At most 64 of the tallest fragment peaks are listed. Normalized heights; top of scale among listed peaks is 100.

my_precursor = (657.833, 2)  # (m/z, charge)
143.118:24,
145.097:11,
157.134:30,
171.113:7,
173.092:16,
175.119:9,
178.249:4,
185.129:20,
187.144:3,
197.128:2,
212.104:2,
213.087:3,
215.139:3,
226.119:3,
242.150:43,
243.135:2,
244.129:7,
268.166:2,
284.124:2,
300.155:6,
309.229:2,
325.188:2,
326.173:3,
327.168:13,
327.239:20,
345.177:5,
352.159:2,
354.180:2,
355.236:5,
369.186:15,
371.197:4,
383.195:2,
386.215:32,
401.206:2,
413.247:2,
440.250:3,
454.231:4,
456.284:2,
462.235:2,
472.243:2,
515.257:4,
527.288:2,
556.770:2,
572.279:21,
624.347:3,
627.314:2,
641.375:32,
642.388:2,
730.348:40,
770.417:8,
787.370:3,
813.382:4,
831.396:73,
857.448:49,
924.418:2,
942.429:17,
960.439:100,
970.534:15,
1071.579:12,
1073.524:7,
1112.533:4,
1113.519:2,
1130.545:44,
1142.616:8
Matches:
  ALGIETASGEPNR [fairly confident]
Mods: none
Molecular formula: C54H91N17O21
Backbone bonds with an ion: 9 of 12
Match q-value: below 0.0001
Source protein: Large ribosomal subunit protein uL11 (rplK, Q2RFN5)
Protein positions: 82-94
Protein's organism: Moorella thermoacetica
Annotation: [(960.439, "y9"), (831.396, "y8"), (1130.545, "y11"), (242.150, "b3"), (730.348, "y7"), (386.215, "y3"), (157.134, "a2"), (143.118, "internal-LG-CO"), (572.279, "y5"), (185.129, "b2"), (327.239, "a4"), (942.429, "y9-H2O"), (173.092, "internal-TA"), (369.186, "y3-NH3"), (145.097, "internal-TA-CO"), (175.119, "y1"), (1073.524, "y10"), (171.113, "internal-LG"), (300.155, "internal-GIE"), (355.236, "b4"), (1112.533, "y11-H2O"), (813.382, "y8-H2O"), (515.257, "y4"), (215.139, "internal-IE-CO"), (556.770, "y11-H2O^2+"), (243.135, "internal-IE"), (284.124, "internal-GEP"), (1113.519, "y11-NH3"), (212.104, "internal-PN"), (401.206, "internal-GIET")]

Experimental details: Species sampled: Moorella thermoacetica ATCC 39073. Experimental condition: strain: ATCC 39073. Protease used: trypsin. The mass spectrometer used was Orbitrap Fusion Lumos, with HCD as the fragmentation method.